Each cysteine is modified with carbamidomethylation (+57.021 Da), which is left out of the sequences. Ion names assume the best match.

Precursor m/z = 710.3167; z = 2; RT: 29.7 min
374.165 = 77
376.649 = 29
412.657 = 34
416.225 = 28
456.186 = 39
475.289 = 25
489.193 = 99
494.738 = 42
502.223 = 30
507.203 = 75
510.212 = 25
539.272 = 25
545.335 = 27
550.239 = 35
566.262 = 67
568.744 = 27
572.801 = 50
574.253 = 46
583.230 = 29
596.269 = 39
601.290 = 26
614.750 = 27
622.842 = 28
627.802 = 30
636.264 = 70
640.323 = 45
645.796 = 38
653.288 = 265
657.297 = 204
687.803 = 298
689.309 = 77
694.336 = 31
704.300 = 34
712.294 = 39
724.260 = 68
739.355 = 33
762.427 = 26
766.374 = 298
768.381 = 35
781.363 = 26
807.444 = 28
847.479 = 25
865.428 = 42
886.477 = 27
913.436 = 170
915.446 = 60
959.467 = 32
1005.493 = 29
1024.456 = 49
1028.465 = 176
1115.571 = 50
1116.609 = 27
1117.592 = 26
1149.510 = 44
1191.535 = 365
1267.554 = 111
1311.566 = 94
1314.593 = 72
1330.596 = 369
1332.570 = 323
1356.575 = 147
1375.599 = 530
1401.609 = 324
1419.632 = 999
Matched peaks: precursor 1419.632 | y10 1191.535 | y7 766.374 | y6 653.288 | y9 1028.465 | y8 913.436 | b4-H2O 489.193 | b3-H2O 374.165 | b4 507.203 | b5-H2O 636.264 | y5 566.262 | b9-H2O 1024.456 | y10^2 596.269 | y11^2 645.796
Best hit: EVYDFLSTSCAK
How sure: very high, 99%
Formula: C62H94N14O22S; Calculated mass: 1418.6388 Da; Share of listed intensity explained: 42%; Bonds covered: 7 of 11; Source protein: Aconitate hydratase, mitochondrial (PDIGIT_LOCUS11642, A0A9W4UKW9); Residues: 149-160; Stretches of unproven order: T8-K12

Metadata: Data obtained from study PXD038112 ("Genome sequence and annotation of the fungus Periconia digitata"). The sample was taken from Periconia digitata. Proteomic data were generated to support genome annotation of the fungus Periconia digitata, grown in several liquid media. Mycelium proteins were extracted sequentially with different buffers and analysed by LC-MS/MS. Sample details: strain: Y3 (CNCM I-4278); material: mycelium. The proteins were cleaved with trypsin. Instrument used: timsTOF Pro.